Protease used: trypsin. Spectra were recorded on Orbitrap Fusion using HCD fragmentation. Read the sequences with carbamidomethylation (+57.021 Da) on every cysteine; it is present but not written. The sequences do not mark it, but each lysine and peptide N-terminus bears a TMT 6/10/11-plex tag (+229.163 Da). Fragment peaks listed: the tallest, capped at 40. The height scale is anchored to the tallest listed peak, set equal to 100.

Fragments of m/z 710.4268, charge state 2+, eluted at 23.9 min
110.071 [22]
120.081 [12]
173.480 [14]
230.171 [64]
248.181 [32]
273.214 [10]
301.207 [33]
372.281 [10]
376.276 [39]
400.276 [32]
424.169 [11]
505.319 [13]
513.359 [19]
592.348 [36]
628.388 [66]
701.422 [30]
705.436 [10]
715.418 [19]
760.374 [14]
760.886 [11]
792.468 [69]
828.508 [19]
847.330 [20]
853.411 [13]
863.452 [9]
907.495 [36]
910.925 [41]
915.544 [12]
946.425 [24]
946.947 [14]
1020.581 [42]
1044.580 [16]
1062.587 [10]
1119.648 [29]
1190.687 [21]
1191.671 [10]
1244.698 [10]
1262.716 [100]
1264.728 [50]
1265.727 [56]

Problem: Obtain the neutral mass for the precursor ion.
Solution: Evaluating 2 × (m/z − 1.00728) gives 1418.839 Da.

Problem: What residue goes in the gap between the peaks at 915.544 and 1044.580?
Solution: It works out to 129.036, which fits glutamate (E) (residue mass 129.043).

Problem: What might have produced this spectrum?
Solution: AVLDSLSEK, 99%

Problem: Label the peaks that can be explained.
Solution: 792.468 [y5], 628.388 [b4], 230.171 [intact tag], 1020.581 [y7], 376.276 [y1], 907.495 [y6], 592.348 [y3], 301.207 [b1], 400.276 [b2], 701.422 [parent-H2O++], 1119.648 [y8], 828.508 [b6], 715.418 [b5], 513.359 [b3], 1044.580 [b8], 505.319 [y2], 915.544 [b7], 372.281 [a2], 273.214 [a1], 705.436 [y4]

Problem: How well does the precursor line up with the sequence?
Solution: Against the calculated m/z of 710.4266, the error is +0.3 ppm.

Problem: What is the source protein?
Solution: DNA endonuclease I-CreI (P05725), residues 150 to 158.

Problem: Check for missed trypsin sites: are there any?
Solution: No missed sites.